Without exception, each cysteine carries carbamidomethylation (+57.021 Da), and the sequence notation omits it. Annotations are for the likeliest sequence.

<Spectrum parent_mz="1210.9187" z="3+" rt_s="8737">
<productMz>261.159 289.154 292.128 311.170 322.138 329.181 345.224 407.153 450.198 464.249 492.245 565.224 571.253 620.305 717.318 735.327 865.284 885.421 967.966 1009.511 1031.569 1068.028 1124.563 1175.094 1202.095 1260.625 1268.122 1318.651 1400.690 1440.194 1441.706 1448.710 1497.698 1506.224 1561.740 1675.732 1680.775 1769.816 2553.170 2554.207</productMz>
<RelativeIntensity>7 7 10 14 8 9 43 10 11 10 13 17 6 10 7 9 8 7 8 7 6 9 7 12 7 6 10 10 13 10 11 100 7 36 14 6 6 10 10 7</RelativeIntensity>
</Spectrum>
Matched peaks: 345.22 [y3 +GIR] | 967.97 [y16^2] | 1068.03 [y18^2 +SL] | 1124.56 [y19^2 +I] | 1175.09 [y20^2 +T] | 1268.12 [y22^2 +DA] | 1318.65 [y23^2 +T] | 1448.71 [y25^2 +PY] | 1506.22 [y26^2 +D] | 329.18 [b4] | 492.25 [b5 +Y] | 620.31 [b6 +Q] | 735.33 [b7 +D] | 885.42 [y15-H2O^2] | 1202.10 [y21-NH3^2] | 1440.19 [y25-NH3^2] | 1497.70 [y26-NH3^2] | 1561.74 [y27-NH3^2] | 311.17 [b4-H2O] | 717.32 [b7-H2O] | 464.25 [a5] | 261.16 [LF internal] | 292.13 [YQ internal] | 322.14 [TGY internal] | 407.15 [YQD internal] | 450.20 [TGYQ internal]
Top hit: AVTGYQDPYTDATISLFEAMNEELIQRNDGIR
Match probability: 0.90
Mods: none | Bond coverage: 11 of 31 | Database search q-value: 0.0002 | Protein: Epiplakin 1 (EPPK1, A0A671YTV5) | Protein positions: 986-1017 | Protein's organism: Sparus aurata | Measured neutral mass: 3629.734 Da | Order not fixed by the main ion series: A1-G4, P8-Y9, D11-A12, S15-L16, F17-D29, G30-R32

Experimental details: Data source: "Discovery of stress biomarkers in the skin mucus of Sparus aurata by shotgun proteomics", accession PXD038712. The sample analysed here came from Sparus aurata. The sample: material: skin mucus; treatment: hypoxia. For digestion, trypsin was used. Tandem mass spectra were obtained on Q Exactive.